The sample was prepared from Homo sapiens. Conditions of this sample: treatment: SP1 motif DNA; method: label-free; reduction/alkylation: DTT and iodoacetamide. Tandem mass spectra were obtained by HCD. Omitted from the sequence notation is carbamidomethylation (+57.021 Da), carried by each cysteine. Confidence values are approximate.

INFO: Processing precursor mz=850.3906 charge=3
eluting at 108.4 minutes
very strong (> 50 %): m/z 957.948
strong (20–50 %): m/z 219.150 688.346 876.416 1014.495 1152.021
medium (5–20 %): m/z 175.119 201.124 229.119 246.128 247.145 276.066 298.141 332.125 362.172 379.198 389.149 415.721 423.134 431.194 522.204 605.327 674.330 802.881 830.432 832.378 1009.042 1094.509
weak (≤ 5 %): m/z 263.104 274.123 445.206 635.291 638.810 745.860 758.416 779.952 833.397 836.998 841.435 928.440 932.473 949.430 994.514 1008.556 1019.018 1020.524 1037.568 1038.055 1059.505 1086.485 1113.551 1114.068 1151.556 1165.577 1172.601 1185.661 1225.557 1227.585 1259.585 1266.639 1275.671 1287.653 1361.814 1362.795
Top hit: VFDCIYFNDVSLMDRPLCER
Chance of being right: 0.99
PTMs: only the fixed ones; Monoisotopic mass: 2548.1549 Da; Intensity explained: 75%; Bonds covered: 13 of 19; Species: Homo sapiens; Observed mass: 2548.150 Da
Labelled peaks:
y1 +R 175.119
y5 674.330
y6 +R 830.432
y6++ 415.721
y10++ 638.810
y11++ +V 688.346
y12++ +D 745.860
y13++ +N 802.881
y14++ +F 876.416
y15++ +Y 957.948
y16++ +I 1014.495
y17++ +C 1094.509
y18++ +D 1152.021
y19++ +F 1225.557
b2 +VF 247.145
b3 +D 362.172
b4 +C 522.204
b5 +I 635.291
y7-NH3 928.440
y10-NH3 1259.585
y15-NH3++ 949.430
a2 219.150
internal-SL 201.124
internal-CI-CO 246.128
internal-FD 263.104
internal-CI 274.123
internal-DC 276.066
internal-DCI 389.149
internal-FDC 423.134